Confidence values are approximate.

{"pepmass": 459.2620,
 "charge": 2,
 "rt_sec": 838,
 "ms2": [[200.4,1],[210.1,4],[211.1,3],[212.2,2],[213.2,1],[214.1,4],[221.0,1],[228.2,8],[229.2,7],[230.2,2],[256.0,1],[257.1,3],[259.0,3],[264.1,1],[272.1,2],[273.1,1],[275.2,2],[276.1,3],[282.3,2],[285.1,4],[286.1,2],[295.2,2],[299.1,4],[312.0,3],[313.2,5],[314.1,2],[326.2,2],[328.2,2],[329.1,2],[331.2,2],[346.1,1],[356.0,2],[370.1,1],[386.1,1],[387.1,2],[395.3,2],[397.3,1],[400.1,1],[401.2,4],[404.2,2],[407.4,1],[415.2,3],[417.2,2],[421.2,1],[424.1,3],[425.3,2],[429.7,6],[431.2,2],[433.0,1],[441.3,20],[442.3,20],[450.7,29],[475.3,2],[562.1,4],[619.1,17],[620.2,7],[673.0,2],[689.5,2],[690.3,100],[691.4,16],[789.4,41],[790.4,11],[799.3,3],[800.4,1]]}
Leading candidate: KVAGSAQTR (99%)
Formula: C37H68N14O13
Explained intensity: 59%
Cleavages seen: 6 of 8
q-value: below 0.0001
Source protein: Octanoyltransferase LipM (lipM, P54511)
Residues whose order the peaks leave open: A6-Q7, T8-R9
What each peak is:
y7 690.3
y8 789.4
y6 619.1
y7 M+1 691.4
y8 M+1 790.4
b2 228.2
y6 M+1 620.2
b2-H2O 210.1
b3 299.1
y5 562.1
y2-NH3 259.0
a5 415.2
y2 276.1
a4 328.2
b4 356.0
y4 475.3
y3-NH3 387.1
y8^2 395.3

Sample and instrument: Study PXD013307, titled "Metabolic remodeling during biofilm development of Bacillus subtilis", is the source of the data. Source species: Bacillus subtilis subsp. subtilis NCIB 3610 = ATCC 6051 = DSM 10. Sample conditions: strain: NCIB 3610; material: pellicle biofilm cells; time: 28 h. Protein cleavage by trypsin. Note that fragmentation was by HCD. Fragment m/z values are accurate only to about 0.5.